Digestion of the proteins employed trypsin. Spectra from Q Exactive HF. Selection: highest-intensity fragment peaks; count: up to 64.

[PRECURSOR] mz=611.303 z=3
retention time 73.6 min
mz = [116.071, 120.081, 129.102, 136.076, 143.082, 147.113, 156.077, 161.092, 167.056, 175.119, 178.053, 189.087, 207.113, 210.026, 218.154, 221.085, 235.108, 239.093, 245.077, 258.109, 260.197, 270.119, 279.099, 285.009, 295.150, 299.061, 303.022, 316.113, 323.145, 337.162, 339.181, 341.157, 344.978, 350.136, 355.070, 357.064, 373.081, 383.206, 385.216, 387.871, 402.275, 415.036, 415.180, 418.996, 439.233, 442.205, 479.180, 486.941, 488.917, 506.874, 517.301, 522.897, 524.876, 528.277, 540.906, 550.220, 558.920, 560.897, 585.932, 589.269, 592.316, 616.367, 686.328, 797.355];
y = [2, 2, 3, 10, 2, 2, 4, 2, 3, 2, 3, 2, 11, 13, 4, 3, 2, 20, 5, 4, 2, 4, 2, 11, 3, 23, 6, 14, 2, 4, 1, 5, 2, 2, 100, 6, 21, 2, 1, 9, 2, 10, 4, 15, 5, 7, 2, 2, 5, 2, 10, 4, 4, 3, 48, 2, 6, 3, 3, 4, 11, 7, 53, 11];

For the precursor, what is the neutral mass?
A neutral mass of 1830.887 Da follows from (m/z − 1.00728) × 3.

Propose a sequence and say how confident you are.
AYDEAVLAGKQPFTAGGH [confident]

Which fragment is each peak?
156.08 (y1), 270.12 (y3), 341.16 (y4), 442.21 (y5), 589.27 (y6), 686.33 (y7), 592.32 (y12^2+), 235.11 (b2), 350.14 (b3), 479.18 (b4), 550.22 (b5), 323.15 (y4-H2O), 797.36 (y8-NH3), 207.11 (a2), 316.11 (internal DEA), 415.18 (internal DEAV), 120.08 (Imm-F), 136.08 (Imm-Y)

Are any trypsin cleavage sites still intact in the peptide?
The enzyme failed to cut after K10, giving a count of 1.

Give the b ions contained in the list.
b2, b3, b4 and b5.

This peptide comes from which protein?
Uncharacterized protein (CHLRE_09g402300v5, A8J1J8), residues 72 to 89.

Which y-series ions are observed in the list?
y1, y3, y4, y5, y6, y7 and y12.